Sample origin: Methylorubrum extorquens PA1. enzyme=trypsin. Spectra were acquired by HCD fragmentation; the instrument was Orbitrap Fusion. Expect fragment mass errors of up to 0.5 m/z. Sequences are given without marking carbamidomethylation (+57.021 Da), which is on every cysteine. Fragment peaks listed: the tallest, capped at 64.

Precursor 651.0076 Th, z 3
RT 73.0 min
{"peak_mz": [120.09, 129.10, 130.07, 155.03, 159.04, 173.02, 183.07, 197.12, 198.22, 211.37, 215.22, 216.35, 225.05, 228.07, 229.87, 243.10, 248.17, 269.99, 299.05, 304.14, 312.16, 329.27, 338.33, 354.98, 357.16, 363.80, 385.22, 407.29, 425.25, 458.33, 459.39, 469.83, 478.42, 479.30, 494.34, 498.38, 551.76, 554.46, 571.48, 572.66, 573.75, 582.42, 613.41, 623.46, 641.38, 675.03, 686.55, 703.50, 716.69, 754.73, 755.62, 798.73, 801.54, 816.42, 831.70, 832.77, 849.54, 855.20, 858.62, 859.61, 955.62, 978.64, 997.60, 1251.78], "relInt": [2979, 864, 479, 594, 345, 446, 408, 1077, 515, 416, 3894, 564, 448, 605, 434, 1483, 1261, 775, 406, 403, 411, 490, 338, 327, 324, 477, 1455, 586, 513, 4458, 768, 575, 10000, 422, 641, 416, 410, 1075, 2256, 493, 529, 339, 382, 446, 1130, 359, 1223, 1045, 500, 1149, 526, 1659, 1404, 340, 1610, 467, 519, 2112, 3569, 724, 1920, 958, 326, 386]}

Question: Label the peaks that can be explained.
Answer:
248.17: y2
458.33: y4
229.87: y4^2
686.55: y6
801.54: y7
858.62: y8
955.62: y9
478.42: y9^2
754.73: y13^2
798.73: y14^2
855.20: y15^2
243.10: b2
849.54: b7
129.10: y1-H2O
338.33: b3-H2O
831.70: b7-H2O
978.64: b8-H2O
215.22: a2
554.46: b5-NH3 or y5-NH3
571.48: y5 or b5
120.09: F immonium
459.39: y4+i
832.77: b7-H2O+i
859.61: y8+i

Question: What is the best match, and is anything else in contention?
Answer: {"ELLSKYDFPGDDIPITK": "confident"}

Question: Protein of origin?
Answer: Elongation factor Tu (tuf, A0AAX3WDS1), residues 156 to 172.

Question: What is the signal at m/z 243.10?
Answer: m/z 243.10 is assigned as b2, that is, the first 2 residues (EL), charge 1+.

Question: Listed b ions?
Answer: b2 and b7.

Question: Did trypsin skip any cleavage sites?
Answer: 1, on the C-terminal side of K5.